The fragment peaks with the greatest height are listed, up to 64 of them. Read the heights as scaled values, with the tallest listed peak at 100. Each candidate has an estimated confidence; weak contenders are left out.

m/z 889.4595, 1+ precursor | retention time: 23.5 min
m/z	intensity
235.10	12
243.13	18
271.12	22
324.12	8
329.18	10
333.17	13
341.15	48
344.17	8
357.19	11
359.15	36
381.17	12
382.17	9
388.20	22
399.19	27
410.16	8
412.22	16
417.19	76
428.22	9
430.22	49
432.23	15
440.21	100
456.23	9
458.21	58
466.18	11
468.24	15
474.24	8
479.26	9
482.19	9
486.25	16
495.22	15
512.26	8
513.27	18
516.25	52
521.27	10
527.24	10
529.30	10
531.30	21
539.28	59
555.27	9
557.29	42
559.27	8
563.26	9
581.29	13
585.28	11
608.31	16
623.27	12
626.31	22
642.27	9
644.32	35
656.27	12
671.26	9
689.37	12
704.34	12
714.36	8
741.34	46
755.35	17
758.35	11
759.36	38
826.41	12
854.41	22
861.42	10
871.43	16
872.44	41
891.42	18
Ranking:
  AEGTVVSNL - high
Modified residues: none
Molecular formula: C37H64N10O15
Cleavages seen: 6 of 8
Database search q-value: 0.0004
Observed mass: 888.452 Da
Annotation:
y3 333.17
b4-H2O 341.15
b4 359.15
a5 430.22
y4 432.23
b5-H2O 440.21
b5 458.21
a6 529.30
y5 531.30
b6-H2O 539.28
b6 557.29
b7-H2O 626.31
b7 644.32
y7 689.37
b8-NH3 741.34
b8 758.35
p-H2O 871.43
p-NH3 872.44

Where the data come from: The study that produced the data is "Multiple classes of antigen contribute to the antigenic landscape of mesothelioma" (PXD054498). Sample: Homo sapiens. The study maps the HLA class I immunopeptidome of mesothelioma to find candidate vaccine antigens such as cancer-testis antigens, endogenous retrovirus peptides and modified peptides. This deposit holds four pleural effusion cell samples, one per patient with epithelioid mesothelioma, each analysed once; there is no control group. Recorded for this sample: material: pleural effusion cells; clinical group: epithelioid malignant pleural mesothelioma; extract: HLA class I peptides (W6/32 immunoprecipitation). Note that the peptides were measured with no protease digestion. The data come from Bruker Daltonics timsTOF series.